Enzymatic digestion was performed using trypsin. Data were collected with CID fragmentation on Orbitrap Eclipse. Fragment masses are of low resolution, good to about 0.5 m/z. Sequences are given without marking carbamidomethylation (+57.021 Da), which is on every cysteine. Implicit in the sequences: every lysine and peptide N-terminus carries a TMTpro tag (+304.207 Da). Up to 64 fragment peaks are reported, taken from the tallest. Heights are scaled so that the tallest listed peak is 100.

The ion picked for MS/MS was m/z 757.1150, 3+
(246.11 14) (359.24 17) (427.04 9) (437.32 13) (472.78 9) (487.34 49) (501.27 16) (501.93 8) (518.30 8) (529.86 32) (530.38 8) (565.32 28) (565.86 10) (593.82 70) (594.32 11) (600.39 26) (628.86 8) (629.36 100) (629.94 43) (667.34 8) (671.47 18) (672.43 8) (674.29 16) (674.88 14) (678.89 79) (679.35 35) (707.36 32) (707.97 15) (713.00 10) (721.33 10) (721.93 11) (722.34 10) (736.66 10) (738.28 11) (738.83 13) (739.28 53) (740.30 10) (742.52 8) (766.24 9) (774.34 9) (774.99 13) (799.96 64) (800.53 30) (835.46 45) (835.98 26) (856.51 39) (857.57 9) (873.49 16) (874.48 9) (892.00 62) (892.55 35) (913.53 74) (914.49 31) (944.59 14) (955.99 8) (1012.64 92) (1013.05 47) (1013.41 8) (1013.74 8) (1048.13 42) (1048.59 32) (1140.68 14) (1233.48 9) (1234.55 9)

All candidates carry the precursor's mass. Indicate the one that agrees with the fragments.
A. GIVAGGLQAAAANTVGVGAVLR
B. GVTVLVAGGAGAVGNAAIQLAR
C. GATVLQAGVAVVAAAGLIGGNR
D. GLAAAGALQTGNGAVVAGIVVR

Which one? B, GVTVLVAGGAGAVGNAAIQLAR. Matched b and y ions per candidate: 1 for A, 13 for B, 2 for C and 1 for D.

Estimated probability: 99%
Ion assignments: 629.36 = b(12)^2, 1012.64 = y(10), 678.89 = b(13)^2, 913.53 = y(9), 593.82 = b(11)^2, 799.96 = b(16)^2, 892.00 = b(18)^2, 487.34 = y(4), 1013.05 = b(20)^2, 835.46 = b(17)^2, 1048.13 = b(21)^2, 856.51 = y(8), 707.36 = b(14)^2, 914.49 = y(9) 13C, 600.39 = y(5), 671.47 = y(6), 359.24 = y(3), 873.49 = b(6), 944.59 = b(7), 246.11 = y(2), 1140.68 = y(12), 857.57 = y(8) 13C, 874.48 = b(6) 13C, 955.99 = b(19)^2, 742.52 = y(7), 672.43 = y(6) 13C